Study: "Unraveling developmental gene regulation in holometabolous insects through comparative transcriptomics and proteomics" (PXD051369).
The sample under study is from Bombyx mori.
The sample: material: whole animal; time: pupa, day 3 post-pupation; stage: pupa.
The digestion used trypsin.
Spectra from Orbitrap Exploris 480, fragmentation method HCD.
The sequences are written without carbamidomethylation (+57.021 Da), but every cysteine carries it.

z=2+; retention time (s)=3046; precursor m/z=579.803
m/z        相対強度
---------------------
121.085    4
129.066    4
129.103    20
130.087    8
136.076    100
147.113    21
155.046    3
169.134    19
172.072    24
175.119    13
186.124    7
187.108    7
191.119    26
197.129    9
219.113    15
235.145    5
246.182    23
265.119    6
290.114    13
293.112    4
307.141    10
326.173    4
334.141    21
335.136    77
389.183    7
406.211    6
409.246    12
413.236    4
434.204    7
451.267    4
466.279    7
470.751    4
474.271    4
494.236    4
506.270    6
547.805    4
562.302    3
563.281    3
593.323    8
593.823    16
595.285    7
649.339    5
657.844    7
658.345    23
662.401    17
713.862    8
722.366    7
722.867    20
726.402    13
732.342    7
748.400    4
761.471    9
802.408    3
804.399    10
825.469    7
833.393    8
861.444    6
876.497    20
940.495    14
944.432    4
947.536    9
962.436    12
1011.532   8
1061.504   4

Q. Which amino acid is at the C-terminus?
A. The residue is lysine (K).

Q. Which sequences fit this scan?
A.
1) FADVM(ox)IYRK	very strong, 99%

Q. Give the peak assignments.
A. 129.103 [y1-H2O]; 130.087 [y1-NH3]; 136.076 [imm Y]; 147.113 [y1]; 191.119 [a2]; 219.113 [b2]; 334.141 [b3]; 413.236 [y6^2]; 466.279 [y3]; 470.751 [y7^2]; 474.271 [y8-CH4SO^2]; 506.270 [y8^2]; 547.805 [precursor-CH4SO^2]; 662.401 [y5-CH4SO]; 726.402 [y5]; 761.471 [y6-CH4SO]; 825.469 [y6]; 876.497 [y7-CH4SO]; 940.495 [y7]; 947.536 [y8-CH4SO]; 1011.532 [y8]

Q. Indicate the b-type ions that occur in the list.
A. b2 and b3.

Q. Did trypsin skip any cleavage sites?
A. 1, namely after R8.